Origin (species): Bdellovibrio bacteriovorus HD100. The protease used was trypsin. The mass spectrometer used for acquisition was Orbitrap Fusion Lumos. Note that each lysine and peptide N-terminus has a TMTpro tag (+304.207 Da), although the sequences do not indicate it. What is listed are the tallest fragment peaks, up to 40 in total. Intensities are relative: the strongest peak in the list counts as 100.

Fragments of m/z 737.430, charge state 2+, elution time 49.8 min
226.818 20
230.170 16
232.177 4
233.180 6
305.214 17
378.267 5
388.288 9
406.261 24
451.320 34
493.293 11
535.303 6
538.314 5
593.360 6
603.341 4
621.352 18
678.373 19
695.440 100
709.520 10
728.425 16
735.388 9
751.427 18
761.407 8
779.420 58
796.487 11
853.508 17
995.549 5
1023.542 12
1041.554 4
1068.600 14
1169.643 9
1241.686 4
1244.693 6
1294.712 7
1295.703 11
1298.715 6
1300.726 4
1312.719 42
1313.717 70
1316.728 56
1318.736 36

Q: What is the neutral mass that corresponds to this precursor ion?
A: The calculation (m/z − 1.00728) × 2 returns 1472.845 Da.

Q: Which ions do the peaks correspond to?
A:
  451.32 y1+ +K
  695.44 y3+ +PF
  796.49 y4+ +T
  853.51 y5+ +G
  1068.60 y7+ +SQ
  406.26 b1+ +T
  493.29 b2+ +S
  621.35 b3+ +Q
  678.37 b4+ +G
  779.42 b5+ +T
  1023.54 b7+ +PF
  603.34 b3-H2O+
  761.41 b5-H2O+
  378.27 a1+
  593.36 a3+
  751.43 a5+
  995.55 a7+
  728.43 prec-H2O++
  305.21 cleaved tag

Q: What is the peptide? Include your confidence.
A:
1. TSQGTPFK: 99%

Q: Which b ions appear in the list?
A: b1, b2, b3, b4, b5 and b7.

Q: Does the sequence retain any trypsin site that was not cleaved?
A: There are none.

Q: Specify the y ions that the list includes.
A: y1, y3, y4, y5 and y7.